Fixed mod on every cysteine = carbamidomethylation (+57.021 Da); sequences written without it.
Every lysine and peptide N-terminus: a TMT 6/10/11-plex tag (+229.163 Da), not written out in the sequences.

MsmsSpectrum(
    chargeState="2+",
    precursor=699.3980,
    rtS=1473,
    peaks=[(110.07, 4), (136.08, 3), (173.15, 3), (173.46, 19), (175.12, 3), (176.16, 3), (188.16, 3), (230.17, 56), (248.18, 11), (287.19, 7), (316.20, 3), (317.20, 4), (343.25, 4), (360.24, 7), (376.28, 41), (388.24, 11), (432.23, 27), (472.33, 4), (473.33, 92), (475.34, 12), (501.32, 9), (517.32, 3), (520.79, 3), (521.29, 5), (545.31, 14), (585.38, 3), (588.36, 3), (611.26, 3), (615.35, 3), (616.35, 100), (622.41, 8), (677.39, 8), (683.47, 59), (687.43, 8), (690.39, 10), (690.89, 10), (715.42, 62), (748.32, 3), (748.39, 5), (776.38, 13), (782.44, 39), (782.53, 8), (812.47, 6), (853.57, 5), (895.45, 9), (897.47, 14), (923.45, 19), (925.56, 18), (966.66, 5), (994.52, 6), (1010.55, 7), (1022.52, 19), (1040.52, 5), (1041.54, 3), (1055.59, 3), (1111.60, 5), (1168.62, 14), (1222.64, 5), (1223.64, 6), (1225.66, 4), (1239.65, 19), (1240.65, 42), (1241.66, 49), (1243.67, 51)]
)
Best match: GTLDCFVK - 99%
PTMs: only the fixed ones; Molecular formula: C57[13C]8H106N12[15N]2O17S; Precursor error: +1.7 ppm; Bond coverage: 7 of 7; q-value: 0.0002; Protein: ADP/ATP translocase 4 (SLC25A31, Q9H0C2); Location: 263-270; Organism: Homo sapiens; Neutral mass: 1396.781 Da; Residues whose order the peaks leave open: none
Annotation:
m/z 376.28: y1
m/z 475.34: y2
m/z 622.41: y3
m/z 782.44: y4
m/z 897.47: y5
m/z 1010.55: y6
m/z 1111.60: y7
m/z 287.19: b1
m/z 388.24: b2
m/z 501.32: b3
m/z 616.35: b4
m/z 776.38: b5
m/z 923.45: b6
m/z 1022.52: b7
m/z 360.24: a2
m/z 473.33: a3
m/z 588.36: a4
m/z 748.39: a5
m/z 895.45: a6
m/z 994.52: a7
m/z 690.39: precursor-H2O^2
m/z 690.89: precursor-NH3^2
m/z 230.17: cleaved tag

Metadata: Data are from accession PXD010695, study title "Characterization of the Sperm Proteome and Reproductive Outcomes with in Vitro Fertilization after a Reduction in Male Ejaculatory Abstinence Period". organism=Homo sapiens. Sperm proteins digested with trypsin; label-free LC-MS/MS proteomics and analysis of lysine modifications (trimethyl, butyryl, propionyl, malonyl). Sample details: material: sperm from semen; clinical group: normal. Protease: trypsin. Instrument: Orbitrap Fusion (fragmentation by HCD).